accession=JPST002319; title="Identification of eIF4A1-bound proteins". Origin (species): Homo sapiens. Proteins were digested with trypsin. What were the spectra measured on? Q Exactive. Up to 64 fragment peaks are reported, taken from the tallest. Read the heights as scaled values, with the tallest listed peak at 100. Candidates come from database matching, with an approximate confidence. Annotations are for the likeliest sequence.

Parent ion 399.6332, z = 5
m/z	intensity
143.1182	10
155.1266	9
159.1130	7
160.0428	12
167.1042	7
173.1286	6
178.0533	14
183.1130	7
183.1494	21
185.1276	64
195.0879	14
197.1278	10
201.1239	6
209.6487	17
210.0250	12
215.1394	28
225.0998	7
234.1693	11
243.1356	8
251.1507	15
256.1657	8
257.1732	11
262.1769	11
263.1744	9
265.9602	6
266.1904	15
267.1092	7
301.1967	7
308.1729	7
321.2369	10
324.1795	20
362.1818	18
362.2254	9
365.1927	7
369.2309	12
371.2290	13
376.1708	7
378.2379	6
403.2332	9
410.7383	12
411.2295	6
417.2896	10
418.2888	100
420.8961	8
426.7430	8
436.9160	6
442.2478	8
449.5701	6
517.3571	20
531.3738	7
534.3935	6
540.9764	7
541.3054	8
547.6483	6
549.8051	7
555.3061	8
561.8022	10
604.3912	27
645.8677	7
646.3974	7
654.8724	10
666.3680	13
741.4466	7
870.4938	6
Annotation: 185.1276 -> y1; 321.2369 -> y2; 418.2888 -> y3; 209.6487 -> y3^2; 517.3571 -> y4; 604.3912 -> y5; 741.4466 -> y6; 371.2290 -> y6^2; 870.4938 -> y7; 549.8051 -> y9^2; 654.8724 -> y11^2; 436.9160 -> y11^3; 243.1356 -> b2; 362.2254 -> y6-H2O^2; 426.7430 -> y7-H2O^2; 645.8677 -> y11-H2O^2; 215.1394 -> a2; 195.0879 -> internal HG; 197.1278 -> internal VP; 225.0998 -> internal HS; 234.1693 -> internal K[Label:13C(6)15N(2)]P; 251.1507 -> internal LH; 267.1092 -> internal EH; 308.1729 -> internal LHG
Sequences that fit:
- IELHGK[Label:13C(6)15N(2)]PIEVEHSVPK[Label:13C(6)15N(2)]R[Label:13C(6)15N(4)], secure
PTMs: a heavy SILAC label on K6, a heavy SILAC label on K16 and a heavy SILAC label on R17 | Monoisotopic mass: 1993.1319 Da | Backbone bonds with an ion: 10 of 16 | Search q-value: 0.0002 | From protein: Insulin-like growth factor 2 mRNA-binding protein 3 (IGF2BP3, O00425) | Residues: 61-77 | Order not fixed by the main ion series: I1-E2, L3-K6, P7-I8, E9-V10